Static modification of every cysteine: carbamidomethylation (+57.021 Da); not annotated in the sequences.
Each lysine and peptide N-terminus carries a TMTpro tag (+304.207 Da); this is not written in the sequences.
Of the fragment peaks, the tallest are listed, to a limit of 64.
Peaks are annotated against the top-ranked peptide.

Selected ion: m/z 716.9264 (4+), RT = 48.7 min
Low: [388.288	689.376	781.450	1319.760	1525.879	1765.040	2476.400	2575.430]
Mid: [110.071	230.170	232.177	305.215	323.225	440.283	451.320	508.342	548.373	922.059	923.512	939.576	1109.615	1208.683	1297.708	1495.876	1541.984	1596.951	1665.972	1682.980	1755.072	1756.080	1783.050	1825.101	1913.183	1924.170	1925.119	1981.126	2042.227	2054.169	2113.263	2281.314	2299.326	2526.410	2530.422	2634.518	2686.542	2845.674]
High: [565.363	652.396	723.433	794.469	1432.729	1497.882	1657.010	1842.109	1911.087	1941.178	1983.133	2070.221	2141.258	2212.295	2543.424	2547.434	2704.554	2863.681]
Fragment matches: 1657.01 [b7]; 652.40 [y4]; 565.36 [y3]; 723.43 [y5]; 794.47 [y6]; 939.58 [b3]; 508.34 [y2]; 451.32 [y1]; 1756.08 [b8]; 923.51 [y7]; 1825.10 [b9-H2O]; 1924.17 [b10-H2O]; 305.22 [cleaved tag]; 1208.68 [y10]; 1109.62 [y9]; 1541.98 [b6]; 922.06 [b9++]
Peptide candidates:
1. KSDGKIDVSVEAASGGK (confidence 0.99)
Error: +0.1 ppm | Protein match: Dihydrolipoyl dehydrogenase, mitochondrial (Dld, Q6P6R2) | Location: 284-300 | Observed mass: 2863.676 Da | Residues the ladder does not order: K1-D3, G4-I6

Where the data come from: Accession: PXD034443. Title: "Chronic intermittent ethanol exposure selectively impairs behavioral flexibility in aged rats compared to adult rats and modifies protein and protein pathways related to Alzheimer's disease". The biological material was derived from Rattus norvegicus. The sample: material: hippocampus; time: aged (70 weeks old at start); tmt mix: ethanol gavage and water gavage rats; fraction: 8. The proteins had been digested by trypsin. Instrument of acquisition: Q Exactive HF.